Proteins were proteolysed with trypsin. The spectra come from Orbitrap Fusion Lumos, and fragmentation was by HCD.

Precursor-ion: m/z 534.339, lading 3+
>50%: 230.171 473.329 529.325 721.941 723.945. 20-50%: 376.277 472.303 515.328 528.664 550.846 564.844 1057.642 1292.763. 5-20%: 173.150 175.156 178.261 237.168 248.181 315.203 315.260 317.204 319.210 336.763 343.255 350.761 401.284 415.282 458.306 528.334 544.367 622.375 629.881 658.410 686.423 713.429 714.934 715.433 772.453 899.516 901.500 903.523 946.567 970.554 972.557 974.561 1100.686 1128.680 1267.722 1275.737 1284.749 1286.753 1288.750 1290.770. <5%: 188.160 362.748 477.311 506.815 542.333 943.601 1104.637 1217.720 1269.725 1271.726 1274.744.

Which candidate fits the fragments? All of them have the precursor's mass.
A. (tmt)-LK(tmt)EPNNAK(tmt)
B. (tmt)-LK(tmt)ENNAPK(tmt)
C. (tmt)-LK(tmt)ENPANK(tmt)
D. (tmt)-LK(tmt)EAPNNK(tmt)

Best fit: B
How many b and y ions match? 7 for A, 17 for B, 10 for C and 7 for D.

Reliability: 0.99
Annotation: tag ion 230.171 | y2++ 237.168 | a1+ 315.260 | b1+ 343.255 | b2++ 350.761 | y1+ 376.277 | b3++ 415.282 | b4++ 472.303 | y2+ 473.329 | parent-H2O+++ 528.334 | parent-NH3+++ 528.664 | b5++ 529.325 | y3+ 544.367 | b6++ 564.844 | y7++ 629.881 | y4+ 658.410 | y5+ 772.453 | y6+ 901.500 | b4+ 943.601 | b5+ 1057.642 | a6+ 1100.686 | b6+ 1128.680